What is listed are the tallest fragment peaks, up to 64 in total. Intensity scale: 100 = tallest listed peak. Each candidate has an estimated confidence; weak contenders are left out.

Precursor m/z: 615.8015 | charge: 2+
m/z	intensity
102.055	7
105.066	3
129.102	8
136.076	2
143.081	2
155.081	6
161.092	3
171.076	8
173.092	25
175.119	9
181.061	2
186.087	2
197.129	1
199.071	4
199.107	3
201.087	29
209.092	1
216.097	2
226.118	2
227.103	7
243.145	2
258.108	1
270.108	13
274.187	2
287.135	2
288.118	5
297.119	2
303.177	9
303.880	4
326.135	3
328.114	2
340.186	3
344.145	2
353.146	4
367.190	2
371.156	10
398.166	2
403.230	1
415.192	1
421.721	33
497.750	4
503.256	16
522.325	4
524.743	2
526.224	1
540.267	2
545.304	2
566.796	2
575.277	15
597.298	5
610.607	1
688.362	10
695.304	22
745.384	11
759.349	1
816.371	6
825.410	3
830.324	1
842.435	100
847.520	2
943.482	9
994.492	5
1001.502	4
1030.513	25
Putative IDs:
1. AESTPEIAEQR: 0.99
PTMs: none
Formula: C50H83N15O21
Monoisotopic mass: 1229.5888 Da
Protein: COP9 signalosome complex subunit 1 (GPS1, Q13098)
Position in protein: 225-235
Species: Homo sapiens
Stretches of unproven order: A1-E2, E6-I7, A8-E9
Labelled peaks: y7 at 842.435, y7++ at 421.721, b2 at 201.087, y9 at 1030.513, a2 at 173.092, y4 at 503.256, b3-H2O at 270.108, y6 at 745.384, b4-H2O at 371.156, y1 at 175.119, y2 at 303.177, y8 at 943.482, internal PE at 227.103, imm. E at 102.055, b3 at 288.118, y7-NH3 at 825.410, internal PEI at 340.186, internal TP at 199.107, internal PEIAE at 540.267, y3-NH3 at 415.192, internal PE-H2O at 209.092, internal EQ at 258.108

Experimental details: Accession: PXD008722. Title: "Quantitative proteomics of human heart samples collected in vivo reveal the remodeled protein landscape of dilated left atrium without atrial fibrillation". The sample material stems from Homo sapiens. The sample: material: right atrium biopsy; clinical group: mitral valve regurgitation; fraction: 5. Peptides were produced with trypsin as the protease. Run on Q Exactive, fragmented with HCD.